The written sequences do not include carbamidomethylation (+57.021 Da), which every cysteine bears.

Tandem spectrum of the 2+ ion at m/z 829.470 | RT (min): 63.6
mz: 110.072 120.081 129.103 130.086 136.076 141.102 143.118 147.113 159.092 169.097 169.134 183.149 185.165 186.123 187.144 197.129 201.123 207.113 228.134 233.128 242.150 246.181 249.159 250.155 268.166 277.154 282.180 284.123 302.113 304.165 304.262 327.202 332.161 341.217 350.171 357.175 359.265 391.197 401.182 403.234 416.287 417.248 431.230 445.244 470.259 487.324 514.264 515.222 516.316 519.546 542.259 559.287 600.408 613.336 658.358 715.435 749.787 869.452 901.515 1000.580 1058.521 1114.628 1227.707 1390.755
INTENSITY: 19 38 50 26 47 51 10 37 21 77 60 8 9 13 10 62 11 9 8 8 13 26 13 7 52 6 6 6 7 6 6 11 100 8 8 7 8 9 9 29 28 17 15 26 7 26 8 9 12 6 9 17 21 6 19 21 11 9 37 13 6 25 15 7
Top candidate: VPAYLNVWDIAGLVK, confident, 99%
Modifications: none | Molecular formula: C80H124N18O20 | Theoretical neutral mass: 1656.9239 Da | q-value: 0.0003 | Neutral mass: 1656.925 Da | Residues the ladder does not order: V1-P2
Assigned peaks: 129.103 = y1-18, 130.086 = y1-17, 136.076 = immonium Y, 141.102 = internal PA-28, 147.113 = y1, 159.092 = immonium W, 169.097 = internal PA, 169.134 = a2, 197.129 = b2, 228.134 = internal LN, 242.150 = internal IAG, 246.181 = y2, 249.159 = internal YL-28, 250.155 = b3-18, 268.166 = b3, 277.154 = internal YL, 302.113 = internal WD, 327.202 = internal LNV, 332.161 = internal PAY, 341.217 = internal AGLV, 357.175 = internal DIAG, 359.265 = y3, 391.197 = internal YLN, 401.182 = internal VWD, 403.234 = a4, 416.287 = y4, 431.230 = b4, 445.244 = internal PAYL, 487.324 = y5, 514.264 = internal VWDI, 515.222 = internal NVWD, 559.287 = internal PAYLN, 600.408 = y6, 658.358 = b6, 715.435 = y7, 901.515 = y8, 1000.580 = y9, 1114.628 = y10, 1227.707 = y11

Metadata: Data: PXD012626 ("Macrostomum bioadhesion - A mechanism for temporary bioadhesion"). Biological source: Macrostomum lignano. Experimental condition: strain: DV1. Digestion was done with trypsin. The fragmentation method was HCD, and the measurements were made on Q Exactive.